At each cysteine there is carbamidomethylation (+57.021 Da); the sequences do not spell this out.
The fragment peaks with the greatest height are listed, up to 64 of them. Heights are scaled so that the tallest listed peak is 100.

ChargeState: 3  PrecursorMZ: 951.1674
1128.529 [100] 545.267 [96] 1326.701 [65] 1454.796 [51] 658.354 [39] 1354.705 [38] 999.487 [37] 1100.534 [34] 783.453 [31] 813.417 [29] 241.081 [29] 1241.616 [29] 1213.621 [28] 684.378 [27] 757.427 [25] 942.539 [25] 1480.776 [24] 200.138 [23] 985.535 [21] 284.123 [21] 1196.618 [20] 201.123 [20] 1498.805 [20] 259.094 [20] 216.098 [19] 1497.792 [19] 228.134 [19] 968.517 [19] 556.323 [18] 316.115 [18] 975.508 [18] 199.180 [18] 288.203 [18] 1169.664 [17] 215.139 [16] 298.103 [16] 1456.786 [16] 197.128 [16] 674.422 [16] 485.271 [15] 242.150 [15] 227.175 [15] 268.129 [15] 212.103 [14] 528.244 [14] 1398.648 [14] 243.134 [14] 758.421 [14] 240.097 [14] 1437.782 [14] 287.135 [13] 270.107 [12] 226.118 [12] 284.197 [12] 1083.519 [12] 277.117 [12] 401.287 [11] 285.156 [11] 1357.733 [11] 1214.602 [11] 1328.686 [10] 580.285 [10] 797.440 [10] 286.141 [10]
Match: unknown

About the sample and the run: Cleavage enzyme: trypsin. Fragmentation | HCD.